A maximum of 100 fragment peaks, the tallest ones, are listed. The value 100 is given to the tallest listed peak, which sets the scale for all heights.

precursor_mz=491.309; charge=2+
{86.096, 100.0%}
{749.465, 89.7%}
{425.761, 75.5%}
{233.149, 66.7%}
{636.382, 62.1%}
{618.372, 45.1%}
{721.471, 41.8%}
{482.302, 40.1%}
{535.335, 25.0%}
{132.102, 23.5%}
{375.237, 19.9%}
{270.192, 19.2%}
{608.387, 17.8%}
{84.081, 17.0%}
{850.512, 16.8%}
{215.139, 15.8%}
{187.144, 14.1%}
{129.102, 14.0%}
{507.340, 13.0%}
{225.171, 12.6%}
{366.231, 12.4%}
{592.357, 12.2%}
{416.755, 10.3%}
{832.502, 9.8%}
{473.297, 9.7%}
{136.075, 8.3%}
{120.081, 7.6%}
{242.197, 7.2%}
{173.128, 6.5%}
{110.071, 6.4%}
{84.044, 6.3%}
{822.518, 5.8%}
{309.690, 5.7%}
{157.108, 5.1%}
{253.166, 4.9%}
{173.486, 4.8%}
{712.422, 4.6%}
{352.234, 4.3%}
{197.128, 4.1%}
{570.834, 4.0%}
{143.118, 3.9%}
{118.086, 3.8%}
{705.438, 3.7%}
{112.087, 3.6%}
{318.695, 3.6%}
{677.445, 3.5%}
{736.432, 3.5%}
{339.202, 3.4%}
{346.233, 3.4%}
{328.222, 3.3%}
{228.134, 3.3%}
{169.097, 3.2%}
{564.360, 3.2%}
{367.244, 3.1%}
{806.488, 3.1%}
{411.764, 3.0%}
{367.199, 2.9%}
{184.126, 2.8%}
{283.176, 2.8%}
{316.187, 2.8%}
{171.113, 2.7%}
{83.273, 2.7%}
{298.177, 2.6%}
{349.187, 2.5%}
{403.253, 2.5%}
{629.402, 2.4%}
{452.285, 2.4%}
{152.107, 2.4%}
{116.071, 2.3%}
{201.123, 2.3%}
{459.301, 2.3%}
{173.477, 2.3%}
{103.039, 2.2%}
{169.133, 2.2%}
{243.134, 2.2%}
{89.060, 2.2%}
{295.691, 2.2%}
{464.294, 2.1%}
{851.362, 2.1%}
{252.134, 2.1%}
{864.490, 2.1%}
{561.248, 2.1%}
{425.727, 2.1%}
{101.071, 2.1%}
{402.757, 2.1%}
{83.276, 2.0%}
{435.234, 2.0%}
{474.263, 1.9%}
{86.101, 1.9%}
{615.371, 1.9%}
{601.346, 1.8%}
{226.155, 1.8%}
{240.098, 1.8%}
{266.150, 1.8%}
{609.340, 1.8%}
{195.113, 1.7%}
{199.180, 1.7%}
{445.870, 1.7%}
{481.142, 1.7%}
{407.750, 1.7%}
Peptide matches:
* RLPPATLTL (firm, 99%)
Matched intensity: 75%; Backbone bonds with an ion: 7 of 8; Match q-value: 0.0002; Protein: LYR motif-containing protein 2 (LYRM2, Q9NU23); Neutral mass: 980.603 Da
Peaks accounted for:
132.102	y1+
233.149	y2+
346.233	y3+
615.371	y6+
712.422	y7+
270.192	b2+
367.244	b3+
464.294	b4+
535.335	b5+
636.382	b6+
318.695	b6++
749.465	b7+
375.237	b7++
850.512	b8+
425.761	b8++
215.139	y2-H2O+
328.222	y3-H2O+
253.166	b2-NH3+
618.372	b6-H2O+
309.690	b6-H2O++
366.231	b7-H2O++
832.502	b8-H2O+
416.755	b8-H2O++
242.197	a2+
507.340	a5+
608.387	a6+
721.471	a7+
822.518	a8+
482.302	p-H2O++
169.097	int(PA)
195.113	int(PP)
266.150	int(PPA)
298.177	int(TLT-H2O)
316.187	int(TLT)
367.199	int(PPAT)
86.096	Imm-L/I
112.087	Imm-R-NH3

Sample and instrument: Material from Homo sapiens was analysed. Conditions of this sample: run type: fraction series; strain: SK-N-MC expressing HLA-A*02:01; material: cells; health: Ewing sarcoma; treatment: interferon gamma; dose: 100 IU/mL; time: 24 h; extract: HLA class I peptides (bb7.2 immunoprecipitation); fraction: 6. The peptides were not produced by a protease digestion step. Which instrument and fragmentation? Orbitrap Fusion and HCD.